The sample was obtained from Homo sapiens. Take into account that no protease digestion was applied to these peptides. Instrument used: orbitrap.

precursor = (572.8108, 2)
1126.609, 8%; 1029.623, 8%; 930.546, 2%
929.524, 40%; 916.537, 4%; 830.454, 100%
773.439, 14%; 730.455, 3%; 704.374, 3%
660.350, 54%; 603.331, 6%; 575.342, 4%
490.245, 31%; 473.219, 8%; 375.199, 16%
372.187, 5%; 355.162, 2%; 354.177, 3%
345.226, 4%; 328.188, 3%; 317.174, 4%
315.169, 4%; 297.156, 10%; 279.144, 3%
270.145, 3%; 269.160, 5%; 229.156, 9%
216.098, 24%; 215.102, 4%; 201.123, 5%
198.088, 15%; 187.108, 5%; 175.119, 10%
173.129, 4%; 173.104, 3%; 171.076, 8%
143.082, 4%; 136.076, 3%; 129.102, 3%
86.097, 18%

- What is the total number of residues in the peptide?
  Residues: 11.

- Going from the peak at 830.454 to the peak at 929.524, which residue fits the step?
  The spacing of 99.070 matches valine (V), whose residue mass is 99.068.

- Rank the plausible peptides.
  NTVGLGLPMSR
Probability correct: 0.99

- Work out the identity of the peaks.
  86.10 [imm(L/I)], 173.13 [internal TV-CO], 175.12 [y1], 198.09 [b2-H2O], 201.12 [internal TV], 216.10 [b2], 297.16 [b3-H2O], 315.17 [b3], 354.18 [b4-H2O], 355.16 [b4-NH3], 372.19 [b4], 473.22 [y4-NH3], 490.25 [y4], 603.33 [y5], 660.35 [y6], 773.44 [y7], 830.45 [y8], 929.52 [y9]

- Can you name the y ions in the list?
  y1, y4, y5, y6, y7, y8 and y9.